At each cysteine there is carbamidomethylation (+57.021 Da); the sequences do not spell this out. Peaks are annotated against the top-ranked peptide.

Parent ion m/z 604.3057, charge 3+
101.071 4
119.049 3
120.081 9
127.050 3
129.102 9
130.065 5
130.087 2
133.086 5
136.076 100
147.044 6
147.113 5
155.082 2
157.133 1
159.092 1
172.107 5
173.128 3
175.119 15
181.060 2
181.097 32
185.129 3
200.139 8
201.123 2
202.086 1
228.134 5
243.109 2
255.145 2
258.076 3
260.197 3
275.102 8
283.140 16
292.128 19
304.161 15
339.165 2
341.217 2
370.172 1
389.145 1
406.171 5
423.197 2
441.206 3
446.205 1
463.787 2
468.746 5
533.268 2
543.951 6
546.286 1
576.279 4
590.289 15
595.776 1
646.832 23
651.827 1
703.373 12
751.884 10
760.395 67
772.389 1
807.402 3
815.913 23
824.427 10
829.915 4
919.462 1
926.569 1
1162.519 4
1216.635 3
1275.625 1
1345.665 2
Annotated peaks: 175.119 -> y_1 | 304.161 -> y_2 | 546.286 -> y_4 | 468.746 -> y_7++ | 533.268 -> y_8++ | 590.289 -> y_9++ | 646.832 -> y_10++ | 703.373 -> y_11++ | 760.395 -> y_12++ | 824.427 -> y_13++ | 292.128 -> b_2 | 406.171 -> b_3 | 772.389 -> y_6-NH3 | 919.462 -> y_7-NH3 | 1275.625 -> y_10-NH3 | 751.884 -> y_12-NH3++ | 815.913 -> y_13-NH3++ | 275.102 -> b_2-NH3 | 389.145 -> b_3-NH3 | 200.139 -> int. NL-CO | 228.134 -> int. NL | 243.109 -> int. QN | 341.217 -> int. NLL | 101.071 -> imm. Q | 120.081 -> imm. F | 136.076 -> imm. Y
Proposed peptide: YQNLLNEFSRLEER
Estimated probability: 99%
Alternatives: n/a
Precursor mass error: -3.1 ppm
Backbone bonds with an ion: 10 of 13
Observed mass: 1809.895 Da
Order not fixed by the main ion series: F8-R10, L11-E12

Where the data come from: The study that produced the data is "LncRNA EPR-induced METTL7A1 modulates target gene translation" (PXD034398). The sample analysed here came from Mus musculus. The peptides come from proteins digested with trypsin. The measurements were made on Q Exactive.